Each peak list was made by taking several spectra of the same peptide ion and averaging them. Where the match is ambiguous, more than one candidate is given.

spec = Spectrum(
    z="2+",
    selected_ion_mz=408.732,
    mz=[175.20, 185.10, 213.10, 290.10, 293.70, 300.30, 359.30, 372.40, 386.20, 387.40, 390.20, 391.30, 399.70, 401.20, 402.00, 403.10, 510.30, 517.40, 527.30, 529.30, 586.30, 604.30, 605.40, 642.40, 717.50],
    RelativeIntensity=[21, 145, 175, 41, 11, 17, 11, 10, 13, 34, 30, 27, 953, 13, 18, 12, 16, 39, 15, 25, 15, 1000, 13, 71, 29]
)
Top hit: VLSNIDR
Assignment confidence: 99%
Theoretical neutral mass: 815.4501 Da
Protein's organism: Schizosaccharomyces pombe
Identified fragments: {"y5": 604.30, "precursor-H2O++": 399.70, "b2": 213.10, "a2": 185.10, "b6": 642.40, "y2": 290.10, "y4": 517.40, "y6": 717.50, "y1": 175.20, "y5 iso1": 605.40}

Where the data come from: The analysed material came from Schizosaccharomyces pombe. The peptide ions were fragmented by CID. Low-resolution MS/MS; allow 0.5 m/z on fragment masses.